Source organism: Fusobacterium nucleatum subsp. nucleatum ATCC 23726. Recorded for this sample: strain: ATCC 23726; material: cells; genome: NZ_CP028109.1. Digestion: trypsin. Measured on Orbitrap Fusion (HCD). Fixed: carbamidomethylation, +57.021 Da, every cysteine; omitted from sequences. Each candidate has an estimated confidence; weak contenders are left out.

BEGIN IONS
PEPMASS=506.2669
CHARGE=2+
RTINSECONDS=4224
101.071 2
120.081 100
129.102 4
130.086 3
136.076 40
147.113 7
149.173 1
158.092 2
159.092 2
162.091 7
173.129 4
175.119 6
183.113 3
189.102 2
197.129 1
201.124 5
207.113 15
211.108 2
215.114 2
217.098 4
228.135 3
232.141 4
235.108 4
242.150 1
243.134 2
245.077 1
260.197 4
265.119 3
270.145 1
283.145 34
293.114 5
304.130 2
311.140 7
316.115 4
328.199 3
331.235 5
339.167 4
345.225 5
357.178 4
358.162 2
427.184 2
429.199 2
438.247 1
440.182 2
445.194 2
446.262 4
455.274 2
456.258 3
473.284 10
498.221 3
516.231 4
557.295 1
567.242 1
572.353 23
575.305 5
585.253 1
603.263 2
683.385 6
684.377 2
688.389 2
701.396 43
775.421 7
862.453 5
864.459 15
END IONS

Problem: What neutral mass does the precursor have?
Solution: The neutral mass is 1010.519 Da, from (m/z − 1.00728) × 2.

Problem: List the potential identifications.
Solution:
1. FYEVQLGR (prob. 99%)

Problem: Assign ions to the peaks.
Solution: 120.081 -> imm(F); 701.396 -> y(6); 136.076 -> imm(Y); 283.145 -> a(2); 572.353 -> y(5); 864.459 -> y(7); 473.284 -> y(4); 311.140 -> b(2); 683.385 -> y(6)-H2O; 175.119 -> y(1); 345.225 -> y(3); 293.114 -> int YE; 339.167 -> int EVQ-H2O; 357.178 -> int EVQ; 232.141 -> y(2); 456.258 -> y(4)-NH3; 328.199 -> y(3)-NH3; 265.119 -> int YE-CO; 228.135 -> int VQ; 215.114 -> y(2)-NH3; 455.274 -> y(4)-H2O; 440.182 -> b(3); 158.092 -> y(1)-NH3; 101.071 -> imm(Q); 242.150 -> int QL
Likely co-fragmented peptide: FSSLEDAIK [z=2] - 147.113 -> y(1); 235.108 -> b(2); 260.197 -> y(2); 331.235 -> y(3); 446.262 -> y(4); 575.305 -> y(5); 688.389 -> y(6); 775.421 -> y(7); 862.453 -> y(8)